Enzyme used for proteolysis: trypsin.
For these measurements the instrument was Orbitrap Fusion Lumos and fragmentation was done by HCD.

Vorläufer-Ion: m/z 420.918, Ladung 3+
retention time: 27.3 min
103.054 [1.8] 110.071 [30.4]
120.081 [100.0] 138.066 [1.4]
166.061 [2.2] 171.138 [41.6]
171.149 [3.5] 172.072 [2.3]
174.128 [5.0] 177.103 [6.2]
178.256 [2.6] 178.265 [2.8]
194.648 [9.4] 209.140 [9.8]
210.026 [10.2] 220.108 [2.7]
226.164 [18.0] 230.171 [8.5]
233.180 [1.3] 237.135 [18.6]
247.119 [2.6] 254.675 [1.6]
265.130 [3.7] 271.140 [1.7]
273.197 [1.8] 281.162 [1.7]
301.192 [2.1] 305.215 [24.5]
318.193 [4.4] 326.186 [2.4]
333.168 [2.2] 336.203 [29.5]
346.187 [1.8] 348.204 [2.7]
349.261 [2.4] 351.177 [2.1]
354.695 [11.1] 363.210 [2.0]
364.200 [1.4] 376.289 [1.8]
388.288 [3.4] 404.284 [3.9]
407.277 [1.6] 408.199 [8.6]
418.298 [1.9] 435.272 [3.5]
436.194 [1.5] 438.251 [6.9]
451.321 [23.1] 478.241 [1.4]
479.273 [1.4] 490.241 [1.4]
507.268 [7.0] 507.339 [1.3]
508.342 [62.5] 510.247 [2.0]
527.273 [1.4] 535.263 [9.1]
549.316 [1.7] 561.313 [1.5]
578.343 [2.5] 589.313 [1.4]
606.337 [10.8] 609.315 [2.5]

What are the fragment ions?
120.081  imm. F
508.342  y2
110.071  imm. H
336.203  b3
305.215  intact tag
451.321  y1
237.135  int(VH)
226.164  y1^2+
606.337  b6
209.140  int(VH-28)
408.199  int(HVNG)
318.193  b3-18
171.149  a2
435.272  b4
348.204  y4-17^2+
578.343  a6
172.072  int(NG)
351.177  int(HVN)
549.316  b5
271.140  int(VNG)
407.277  a4
254.675  y2^2+
589.313  b6-17

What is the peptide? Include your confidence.
- VVHVNGFGK[+304.2071]	0.95

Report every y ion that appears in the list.
y1 and y2.

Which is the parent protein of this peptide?
Dihydrolipoyl dehydrogenase, mitochondrial (Dld, O08749), residues 147 to 155.

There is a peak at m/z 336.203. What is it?
m/z 336.203 is labelled b3, which refers to the first 3 residues (VVH), charge 1+.

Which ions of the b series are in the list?
b3, b4, b5 and b6.